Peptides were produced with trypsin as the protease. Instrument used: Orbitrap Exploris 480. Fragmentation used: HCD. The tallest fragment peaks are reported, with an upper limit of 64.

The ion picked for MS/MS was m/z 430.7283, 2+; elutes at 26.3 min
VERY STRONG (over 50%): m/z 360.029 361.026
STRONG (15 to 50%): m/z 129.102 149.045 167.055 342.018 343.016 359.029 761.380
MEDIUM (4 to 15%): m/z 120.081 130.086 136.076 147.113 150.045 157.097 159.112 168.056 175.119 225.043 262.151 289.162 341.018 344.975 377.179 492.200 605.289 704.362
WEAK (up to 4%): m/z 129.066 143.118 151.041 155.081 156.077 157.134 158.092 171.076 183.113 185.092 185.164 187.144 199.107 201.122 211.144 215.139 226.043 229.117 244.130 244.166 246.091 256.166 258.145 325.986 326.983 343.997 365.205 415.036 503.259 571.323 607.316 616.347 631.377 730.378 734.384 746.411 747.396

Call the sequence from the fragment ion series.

Precursor: m/z 430.7283; charge: 2+; neutral mass: 859.442 Da.

With water plus a proton (19.018) as the starting point, the y ladder from the C-terminus reads:
y1 175.119: +156.101 = R
y2 262.151: +87.032 = S
y3 377.179: +115.028 = D
y5 605.289: +228.110 = maybe D + L/I, or E + V, or M + P; order not shown
y6 704.362: +99.073 = V
y7 761.380: +57.018 = G
Intact peptide (MH+) less the final y ion: 99.07 = V

Stepping through the b ions from the N-terminus, beginning from a proton (1.007):
b 157.097: +156.090 = maybe R, or G + V; order not shown
b 256.166: +99.069 = V

That gives VGV[228.110 Da]DSR; these steps do not settle the rest.

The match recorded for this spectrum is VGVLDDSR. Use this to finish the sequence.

- LD: calculated 228.111, observed 228.110
Its calculated mass is 859.440 Da, and the precursor gives 859.442.

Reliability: secure
Peak assignments:
ion	m/z
a2	129.102
b2	157.097
y1-NH3	158.092
y1	175.119
b3	256.166
y2	262.151
y3	377.179
y5	605.289
y6	704.362
y7	761.380